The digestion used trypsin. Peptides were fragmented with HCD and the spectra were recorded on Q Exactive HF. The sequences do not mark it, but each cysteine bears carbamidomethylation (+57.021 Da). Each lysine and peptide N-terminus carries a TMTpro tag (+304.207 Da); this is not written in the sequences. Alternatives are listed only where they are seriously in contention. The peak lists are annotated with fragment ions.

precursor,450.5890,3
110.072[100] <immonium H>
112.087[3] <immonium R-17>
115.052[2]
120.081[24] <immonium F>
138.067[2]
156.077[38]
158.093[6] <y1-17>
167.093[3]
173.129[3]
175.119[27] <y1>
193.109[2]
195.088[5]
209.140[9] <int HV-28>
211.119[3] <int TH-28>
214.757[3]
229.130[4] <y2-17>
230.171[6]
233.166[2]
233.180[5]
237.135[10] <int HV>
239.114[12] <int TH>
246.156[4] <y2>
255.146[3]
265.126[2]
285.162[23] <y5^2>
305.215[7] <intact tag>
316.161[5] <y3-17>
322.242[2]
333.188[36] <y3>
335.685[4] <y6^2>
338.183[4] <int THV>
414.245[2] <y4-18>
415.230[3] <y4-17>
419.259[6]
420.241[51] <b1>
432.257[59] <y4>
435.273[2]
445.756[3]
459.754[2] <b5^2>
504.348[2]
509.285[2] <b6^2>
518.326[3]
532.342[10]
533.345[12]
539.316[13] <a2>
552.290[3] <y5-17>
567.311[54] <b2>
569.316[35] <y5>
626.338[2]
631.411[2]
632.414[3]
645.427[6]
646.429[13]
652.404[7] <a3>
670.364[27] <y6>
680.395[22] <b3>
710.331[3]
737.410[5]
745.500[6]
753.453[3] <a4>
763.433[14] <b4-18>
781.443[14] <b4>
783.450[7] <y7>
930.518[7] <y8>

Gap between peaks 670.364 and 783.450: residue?
Gap of 113.086 observed, consistent with residue mass 113.084 for leucine or isoleucine (L/I).

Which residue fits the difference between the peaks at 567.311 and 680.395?
The gap is 113.084, which matches leucine or isoleucine (L/I), residue mass 113.084.

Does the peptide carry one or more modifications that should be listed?
No modifications to list.

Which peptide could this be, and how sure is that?
DFLTHVSAR
P(correct): 0.99